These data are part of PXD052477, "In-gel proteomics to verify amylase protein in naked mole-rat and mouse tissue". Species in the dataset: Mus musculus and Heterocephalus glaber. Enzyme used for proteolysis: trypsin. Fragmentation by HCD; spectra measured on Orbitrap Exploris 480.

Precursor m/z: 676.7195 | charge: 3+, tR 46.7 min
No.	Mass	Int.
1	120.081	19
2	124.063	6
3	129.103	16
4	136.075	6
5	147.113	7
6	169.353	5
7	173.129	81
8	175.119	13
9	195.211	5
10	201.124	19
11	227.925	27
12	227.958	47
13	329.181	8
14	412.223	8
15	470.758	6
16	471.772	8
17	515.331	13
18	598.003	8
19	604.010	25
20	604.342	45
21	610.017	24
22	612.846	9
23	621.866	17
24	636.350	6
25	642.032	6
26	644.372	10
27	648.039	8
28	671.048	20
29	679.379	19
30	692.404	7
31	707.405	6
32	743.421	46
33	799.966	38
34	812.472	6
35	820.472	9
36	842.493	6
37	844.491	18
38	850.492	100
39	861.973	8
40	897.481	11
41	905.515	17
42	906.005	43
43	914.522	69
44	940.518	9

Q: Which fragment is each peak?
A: 175.12: y(1) +R; 515.33: y(4) +VQL; 644.37: y(5) +E; 844.49: y(7) +SL; 621.87: y(10)²⁺ +RLE; 679.38: y(11)²⁺ +D; 743.42: y(12)²⁺ +K; 799.97: y(13)²⁺ +L; 850.49: y(14)²⁺ +T; 914.52: y(15)²⁺ +Q; 610.02: y(15)³⁺; 201.12: b(2) +SL; 329.18: b(3) +Q; 471.77: b(8)²⁺; 636.35: b(11)²⁺ +LES; 905.52: y(15)-H2O²⁺; 906.01: y(15)-NH3²⁺; 412.22: b(4)-H2O; 861.97: b(15)-H2O²⁺; 173.13: a(2); 671.05: p-NH3³⁺

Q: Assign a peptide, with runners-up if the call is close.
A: {"SLQTLKDRLESLEVQLR": 0.99}